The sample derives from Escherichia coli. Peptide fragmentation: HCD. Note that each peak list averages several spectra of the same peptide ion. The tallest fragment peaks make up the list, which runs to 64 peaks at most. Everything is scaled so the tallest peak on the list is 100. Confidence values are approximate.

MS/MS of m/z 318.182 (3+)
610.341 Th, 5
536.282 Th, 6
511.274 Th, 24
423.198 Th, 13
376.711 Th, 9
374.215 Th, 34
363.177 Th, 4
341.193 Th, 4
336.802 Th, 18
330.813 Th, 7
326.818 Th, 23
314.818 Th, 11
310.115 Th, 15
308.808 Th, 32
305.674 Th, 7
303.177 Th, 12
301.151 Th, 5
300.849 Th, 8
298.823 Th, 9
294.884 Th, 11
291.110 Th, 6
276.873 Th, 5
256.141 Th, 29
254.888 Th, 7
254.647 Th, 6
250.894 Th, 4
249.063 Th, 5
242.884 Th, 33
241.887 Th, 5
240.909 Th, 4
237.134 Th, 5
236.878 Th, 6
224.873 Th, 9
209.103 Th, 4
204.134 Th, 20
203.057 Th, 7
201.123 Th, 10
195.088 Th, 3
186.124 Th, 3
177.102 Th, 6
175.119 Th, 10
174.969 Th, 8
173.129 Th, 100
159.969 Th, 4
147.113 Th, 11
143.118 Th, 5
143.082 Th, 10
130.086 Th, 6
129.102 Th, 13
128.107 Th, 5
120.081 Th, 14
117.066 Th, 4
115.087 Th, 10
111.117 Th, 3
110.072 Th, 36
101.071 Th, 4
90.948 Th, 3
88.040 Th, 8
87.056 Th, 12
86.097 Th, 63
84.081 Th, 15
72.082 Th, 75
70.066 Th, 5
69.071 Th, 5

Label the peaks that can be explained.
175.119 y1+ +R, 303.177 y3+ +GA, 374.215 y4+ +A, 511.274 y5+ +H, 256.141 y5++, 610.341 y6+ +V, 305.674 y6++, 341.193 y7++ +A, 376.711 y8++ +A, 201.123 b2+ +SL, 173.129 a2+, 115.087 int(AA-CO), 143.082 int(AA), 209.103 int(HA), 237.134 int(VH), 72.082 immonium V, 86.097 immonium L/I, 110.072 immonium H

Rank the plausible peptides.
SLAAVHAGAR - 99%